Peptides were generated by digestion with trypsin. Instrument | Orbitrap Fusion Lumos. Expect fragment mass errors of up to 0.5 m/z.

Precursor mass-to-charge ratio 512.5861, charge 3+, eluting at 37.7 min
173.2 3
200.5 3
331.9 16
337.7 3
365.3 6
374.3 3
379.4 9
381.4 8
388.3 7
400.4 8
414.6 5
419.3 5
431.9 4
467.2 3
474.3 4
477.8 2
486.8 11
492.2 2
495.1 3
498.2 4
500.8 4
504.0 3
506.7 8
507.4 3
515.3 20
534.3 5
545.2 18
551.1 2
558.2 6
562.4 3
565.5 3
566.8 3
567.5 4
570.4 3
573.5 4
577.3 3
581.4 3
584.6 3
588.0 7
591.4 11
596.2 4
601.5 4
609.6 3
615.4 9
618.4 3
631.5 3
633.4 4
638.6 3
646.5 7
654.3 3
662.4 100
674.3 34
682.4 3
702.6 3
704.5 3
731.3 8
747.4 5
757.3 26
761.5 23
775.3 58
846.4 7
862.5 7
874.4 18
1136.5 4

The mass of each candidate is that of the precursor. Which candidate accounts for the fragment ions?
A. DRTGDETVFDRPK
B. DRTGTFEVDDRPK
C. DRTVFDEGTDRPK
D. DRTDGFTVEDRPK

The answer is A. Ion matches (b and y): 17 for A, 6 for B, 6 for C and 6 for D.

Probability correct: 0.99
Fragment matches: 331.9: y(5)^2, 337.7: b(6)^2, 379.4: b(7)-18^2, 381.4: y(6)^2, 388.3: b(7)^2, 400.4: y(3), 515.3: y(4), 545.2: b(5), 662.4: y(5), 674.3: b(6), 757.3: b(7)-18, 761.5: y(6), 775.3: b(7), 862.5: y(7), 874.4: b(8), 1136.5: b(10)